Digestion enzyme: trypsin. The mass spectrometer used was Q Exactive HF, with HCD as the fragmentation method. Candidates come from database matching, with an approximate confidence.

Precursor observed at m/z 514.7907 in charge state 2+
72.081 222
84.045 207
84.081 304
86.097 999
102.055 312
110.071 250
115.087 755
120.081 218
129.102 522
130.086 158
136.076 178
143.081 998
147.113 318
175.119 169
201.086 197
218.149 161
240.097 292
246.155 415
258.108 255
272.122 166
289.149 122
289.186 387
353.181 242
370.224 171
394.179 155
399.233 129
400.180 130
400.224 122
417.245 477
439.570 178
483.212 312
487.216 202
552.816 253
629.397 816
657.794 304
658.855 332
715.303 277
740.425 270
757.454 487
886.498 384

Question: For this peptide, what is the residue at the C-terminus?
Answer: Lysine (K)

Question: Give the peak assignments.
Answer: 147.113 (y1 +K); 218.149 (y2 +A); 289.186 (y3 +A); 417.245 (y4 +Q); 629.397 (y6 +IV); 757.454 (y7 +Q); 886.498 (y8 +E); 143.081 (b2 +AA); 272.122 (b3 +E); 400.180 (b4 +Q); 129.102 (y1-H2O); 130.086 (y1-NH3); 399.233 (y4-H2O); 740.425 (y7-NH3); 115.087 (a2); 201.086 (int(AE)); 240.097 (int(EQ-H2O)); 258.108 (int(EQ)); 72.081 (imm V); 84.045 (imm E-H2O); 84.081 (imm K-NH3); 86.097 (imm L/I); 102.055 (imm E)

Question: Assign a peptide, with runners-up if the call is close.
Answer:
  AAEQIVQAAK - 99%

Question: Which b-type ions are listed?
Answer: b2, b3 and b4.